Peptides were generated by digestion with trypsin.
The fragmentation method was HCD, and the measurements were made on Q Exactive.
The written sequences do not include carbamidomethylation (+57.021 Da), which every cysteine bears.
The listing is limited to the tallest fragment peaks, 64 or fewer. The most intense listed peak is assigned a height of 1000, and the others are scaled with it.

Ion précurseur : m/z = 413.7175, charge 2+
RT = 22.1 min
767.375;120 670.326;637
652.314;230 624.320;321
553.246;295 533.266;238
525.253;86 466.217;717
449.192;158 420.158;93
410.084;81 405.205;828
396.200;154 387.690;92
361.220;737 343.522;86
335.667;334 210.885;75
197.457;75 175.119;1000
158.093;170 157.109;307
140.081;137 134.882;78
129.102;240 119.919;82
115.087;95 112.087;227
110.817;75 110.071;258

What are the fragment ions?
175.12 -> y1+, 361.22 -> y3+, 533.27 -> y5+, 670.33 -> y6+, 335.67 -> y6++, 466.22 -> b4+, 553.25 -> b5+, 652.31 -> b6+, 157.11 -> y1-H2O+, 158.09 -> y1-NH3+, 449.19 -> b4-NH3+, 525.25 -> a5+, 624.32 -> a6+, 405.21 -> parent-NH3++, 110.07 -> immonium H, 112.09 -> immonium R-NH3

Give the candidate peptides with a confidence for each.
{"RHGDSVR": 0.98}